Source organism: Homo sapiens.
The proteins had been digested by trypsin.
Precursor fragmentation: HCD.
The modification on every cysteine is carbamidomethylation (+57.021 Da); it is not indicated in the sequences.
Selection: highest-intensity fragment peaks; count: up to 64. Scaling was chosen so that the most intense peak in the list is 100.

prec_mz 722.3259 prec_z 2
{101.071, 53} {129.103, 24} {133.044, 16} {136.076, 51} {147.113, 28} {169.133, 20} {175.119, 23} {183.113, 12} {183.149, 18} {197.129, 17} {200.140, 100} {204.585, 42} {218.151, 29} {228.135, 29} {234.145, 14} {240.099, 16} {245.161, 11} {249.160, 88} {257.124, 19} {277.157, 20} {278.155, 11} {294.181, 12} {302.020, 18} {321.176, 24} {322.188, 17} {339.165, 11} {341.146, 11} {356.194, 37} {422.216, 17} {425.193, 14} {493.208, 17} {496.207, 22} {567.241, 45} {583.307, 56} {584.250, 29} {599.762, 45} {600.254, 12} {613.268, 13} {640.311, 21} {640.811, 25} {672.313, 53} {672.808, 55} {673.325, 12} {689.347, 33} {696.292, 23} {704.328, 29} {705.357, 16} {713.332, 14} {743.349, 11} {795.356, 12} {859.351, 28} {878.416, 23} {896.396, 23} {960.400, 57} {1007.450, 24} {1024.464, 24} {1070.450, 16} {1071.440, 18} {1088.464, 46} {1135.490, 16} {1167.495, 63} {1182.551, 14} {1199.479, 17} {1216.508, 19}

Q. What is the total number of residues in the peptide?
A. The peptide has 12 residues.

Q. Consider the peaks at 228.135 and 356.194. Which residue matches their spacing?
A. A residue mass of 128.059, that of glutamine (Q), matches the observed gap of 128.059.

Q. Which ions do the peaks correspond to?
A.
y1 +K 147.113
y4 +SM(ox)D 496.207
y5 +A 567.241
y6 +E 696.292
y7 +Y 859.351
y8 +T 960.400
y9 +Q 1088.464
y10 +Q 1216.508
b2 +NL 228.135
b3 +Q 356.194
y1-H2O 129.103
y7-CH4SO 795.356
y8-CH4SO 896.396
y9-CH4SO 1024.464
y9-H2O 1070.450
y9-NH3 1071.440
y10-NH3 1199.479
y10-H2O++ 599.762
y10-NH3++ 600.254
b3-NH3 339.165
a2 200.140
prec-H2O++ 713.332
imm(Q) 101.071
imm(Y) 136.076

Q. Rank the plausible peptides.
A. NLQQTYEASM(ox)DK
Confidence in the match: almost certain